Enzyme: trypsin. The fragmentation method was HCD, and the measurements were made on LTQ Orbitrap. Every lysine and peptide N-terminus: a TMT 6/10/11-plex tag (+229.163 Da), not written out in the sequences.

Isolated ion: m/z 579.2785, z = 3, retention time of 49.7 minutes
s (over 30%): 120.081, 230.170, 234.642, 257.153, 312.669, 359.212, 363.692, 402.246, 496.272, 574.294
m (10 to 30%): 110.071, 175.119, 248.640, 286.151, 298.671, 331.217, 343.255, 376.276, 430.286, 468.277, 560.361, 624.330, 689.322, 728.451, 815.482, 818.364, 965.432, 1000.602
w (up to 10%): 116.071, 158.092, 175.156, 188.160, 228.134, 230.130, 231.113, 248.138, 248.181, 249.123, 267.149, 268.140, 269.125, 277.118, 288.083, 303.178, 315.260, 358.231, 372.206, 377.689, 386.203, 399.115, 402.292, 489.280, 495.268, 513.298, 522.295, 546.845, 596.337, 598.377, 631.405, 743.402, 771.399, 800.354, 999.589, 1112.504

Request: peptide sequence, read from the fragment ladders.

Precursor m/z = 579.2785, charge = 3+, neutral mass = 1734.814 Da.

The y ladder begins at 19.018 (water plus a proton) and is read from the C-terminus:
y1 175.119: +156.101 = R
y2 303.178: +128.059 = Q
y3 402.246: +99.068 = V
y5 574.294: +172.048 = possibly D + G
y6 689.322: +115.028 = D
y7 818.364: +129.042 = E
y8 965.432: +147.068 = F
y9 1112.504: +147.072 = F
Gap between the last y ion and the whole peptide (MH+): 623.32 = an unassigned stretch

Stepping through the b ions from the N-terminus, beginning from a proton (1.007):
b1 359.212: +358.205 = E with the terminal +229.16
b2 496.272: +137.060 = H
b3 624.330: +128.058 = Q
b4 771.399: +147.069 = F

Together the steps give EHQFFED<172.048>VQR, with each open stretch written as its mass.

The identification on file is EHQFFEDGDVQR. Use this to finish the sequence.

172.048: GD, 172.048 by calculation
Peptide mass: 1734.816 Da (calculated).

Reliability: 99%
Fragment matches:
120.08	imm F
496.27	b2
230.17	cleaved tag
312.67	b3^2
359.21	b1
574.29	y5
402.25	y3
175.12	y1
110.07	imm H
624.33	b3
468.28	a2
689.32	y6
818.36	y7
248.64	b2^2
965.43	y8
331.22	a1
286.15	y2-NH3
596.34	a3
800.35	y7-H2O
288.08	DGD internal
386.20	b4^2
1112.50	y9
303.18	y2
158.09	y1-NH3
277.12	FE internal
771.40	b4
228.13	VQ internal
249.12	FE-CO internal
743.40	a4
377.69	b4-NH3^2